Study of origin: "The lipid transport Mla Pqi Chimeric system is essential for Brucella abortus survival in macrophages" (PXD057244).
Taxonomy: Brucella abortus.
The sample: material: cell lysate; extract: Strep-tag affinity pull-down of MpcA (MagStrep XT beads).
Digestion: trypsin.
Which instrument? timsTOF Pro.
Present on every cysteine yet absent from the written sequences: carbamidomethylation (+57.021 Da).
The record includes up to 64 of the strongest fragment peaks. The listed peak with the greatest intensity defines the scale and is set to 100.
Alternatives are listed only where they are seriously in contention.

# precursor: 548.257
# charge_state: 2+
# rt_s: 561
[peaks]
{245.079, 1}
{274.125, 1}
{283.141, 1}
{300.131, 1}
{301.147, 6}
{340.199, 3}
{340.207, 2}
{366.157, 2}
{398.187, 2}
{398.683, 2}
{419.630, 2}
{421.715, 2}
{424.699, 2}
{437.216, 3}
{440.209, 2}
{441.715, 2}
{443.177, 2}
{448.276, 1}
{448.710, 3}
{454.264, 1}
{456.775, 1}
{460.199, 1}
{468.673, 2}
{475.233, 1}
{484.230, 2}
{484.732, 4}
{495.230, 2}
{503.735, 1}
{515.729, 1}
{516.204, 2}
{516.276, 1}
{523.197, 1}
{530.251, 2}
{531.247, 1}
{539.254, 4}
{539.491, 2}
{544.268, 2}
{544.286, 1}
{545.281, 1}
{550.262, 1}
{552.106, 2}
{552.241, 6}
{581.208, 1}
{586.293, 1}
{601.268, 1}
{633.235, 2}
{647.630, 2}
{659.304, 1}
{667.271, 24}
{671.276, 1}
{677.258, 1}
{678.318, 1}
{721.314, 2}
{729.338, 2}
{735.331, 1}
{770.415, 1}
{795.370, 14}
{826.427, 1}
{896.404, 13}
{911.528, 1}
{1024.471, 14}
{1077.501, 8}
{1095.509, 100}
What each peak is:
437.216  y3
552.241  y4
667.271  y5
795.370  y6
398.187  y6++
896.404  y7
448.710  y7++
484.230  y8++
1024.471  y9
301.147  b4
544.268  b6
659.304  b7
503.735  y9-H2O++
283.141  b4-H2O
516.276  a6
539.254  precursor-H2O++
1095.509  precursor
Peptide matches:
#1 AGATKDDFDR (99%)
Elemental formula: C45H70N14O18
Monoisotopic mass: 1094.4993 Da
Share of listed intensity explained: 71%
Backbone bonds with an ion: 7 of 9
Protein match: Glutathione reductase (gor, Q57DB7)
Protein positions: 425-434
Residues whose order the peaks leave open: F8-R10